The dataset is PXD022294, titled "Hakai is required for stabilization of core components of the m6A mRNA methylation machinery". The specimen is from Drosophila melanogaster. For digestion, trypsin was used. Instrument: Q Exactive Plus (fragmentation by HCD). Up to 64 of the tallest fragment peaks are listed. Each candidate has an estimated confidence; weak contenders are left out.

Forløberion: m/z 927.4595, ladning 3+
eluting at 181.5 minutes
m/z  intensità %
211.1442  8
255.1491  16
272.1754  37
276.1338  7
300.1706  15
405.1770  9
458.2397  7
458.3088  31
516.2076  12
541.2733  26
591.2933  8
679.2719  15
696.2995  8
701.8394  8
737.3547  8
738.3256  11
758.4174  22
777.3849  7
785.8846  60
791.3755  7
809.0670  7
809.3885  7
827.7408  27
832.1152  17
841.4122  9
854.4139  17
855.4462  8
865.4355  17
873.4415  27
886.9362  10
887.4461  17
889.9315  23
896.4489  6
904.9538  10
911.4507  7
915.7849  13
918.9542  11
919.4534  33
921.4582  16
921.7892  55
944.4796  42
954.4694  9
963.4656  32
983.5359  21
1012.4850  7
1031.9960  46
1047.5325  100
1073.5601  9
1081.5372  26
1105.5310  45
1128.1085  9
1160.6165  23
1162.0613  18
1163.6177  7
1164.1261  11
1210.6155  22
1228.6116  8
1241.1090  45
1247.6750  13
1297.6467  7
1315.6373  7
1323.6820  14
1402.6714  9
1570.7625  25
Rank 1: WLGTLFHFAHPASSFHADNADAVLR, probability 99%
PTMs: none
Bonds covered: 18 of 24
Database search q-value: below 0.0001
Species: Drosophila melanogaster
Neutral mass: 2779.357 Da
Stretches of unproven order: G3-T4, N19-D21, A22-R25
Annotation: 272.1754 -> a2, 300.1706 -> b2, 458.2397 -> b4, 458.3088 -> y4, 541.2733 -> y10^2+, 701.8394 -> y13^2+, 737.3547 -> y14^2+, 758.4174 -> y7, 785.8846 -> y15^2+, 827.7408 -> y23^3+, 841.4122 -> b15-H2O^2+, 854.4139 -> y16^2+, 855.4462 -> b7, 865.4355 -> y24^3+, 873.4415 -> y8, 889.9315 -> y17^2+, 918.9542 -> b16^2+, 921.4582 -> precursor-H2O^3+, 921.7892 -> precursor-NH3^3+, 944.4796 -> y9, 954.4694 -> b17^2+, 963.4656 -> y18^2+, 1031.9960 -> y19^2+, 1073.5601 -> b9, 1081.5372 -> y10, 1105.5310 -> y20^2+, 1210.6155 -> b10, 1228.6116 -> y11, 1241.1090 -> y23^2+, 1297.6467 -> y24^2+, 1315.6373 -> y12, 1402.6714 -> y13, 1570.7625 -> y15